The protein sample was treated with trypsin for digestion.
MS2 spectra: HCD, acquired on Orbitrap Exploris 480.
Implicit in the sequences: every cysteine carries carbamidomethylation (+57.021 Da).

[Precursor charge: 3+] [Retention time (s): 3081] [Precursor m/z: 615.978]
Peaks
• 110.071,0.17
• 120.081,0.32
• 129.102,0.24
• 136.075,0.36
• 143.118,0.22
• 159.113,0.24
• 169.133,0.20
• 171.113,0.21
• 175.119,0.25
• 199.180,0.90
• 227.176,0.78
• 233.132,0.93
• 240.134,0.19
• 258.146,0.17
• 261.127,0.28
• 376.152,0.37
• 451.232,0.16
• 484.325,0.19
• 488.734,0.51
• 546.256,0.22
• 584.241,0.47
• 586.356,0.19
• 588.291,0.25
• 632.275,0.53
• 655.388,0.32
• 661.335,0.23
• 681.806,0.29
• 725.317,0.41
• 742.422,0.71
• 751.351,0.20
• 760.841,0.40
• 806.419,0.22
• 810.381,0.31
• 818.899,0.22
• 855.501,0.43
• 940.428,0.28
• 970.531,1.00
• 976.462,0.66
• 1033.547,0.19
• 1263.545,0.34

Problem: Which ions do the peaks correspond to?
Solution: 175.12 = y1+ +R, 451.23 = y3+ +FE, 588.29 = y4+ +H, 751.35 = y5+ +Y, 976.46 = y7+ +PQ, 488.73 = y7++, 546.26 = y8++ +D, 1263.55 = y10+ +GD, 632.28 = y10++, 681.81 = y11++ +V, 725.32 = y12++ +S, 760.84 = y13++ +A, 810.38 = y14++ +V, 227.18 = b2+ +LL, 199.18 = a2+, 143.12 = VA-CO internal, 171.11 = VA internal, 240.13 = VAS-H2O internal, 258.15 = VAS internal, 110.07 = H immonium, 120.08 = F immonium, 136.08 = Y immonium

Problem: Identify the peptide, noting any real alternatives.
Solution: LLVASVGDDPQYHFER
Confidence in the match: confident, 99%

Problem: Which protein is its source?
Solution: Golgin-45 (Blzf1, Q8R2X8), residues 167 to 182.

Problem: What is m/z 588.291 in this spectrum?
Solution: The peak at m/z 588.291 comes from y4+, that is, the last 4 residues (HFER), charge 1+.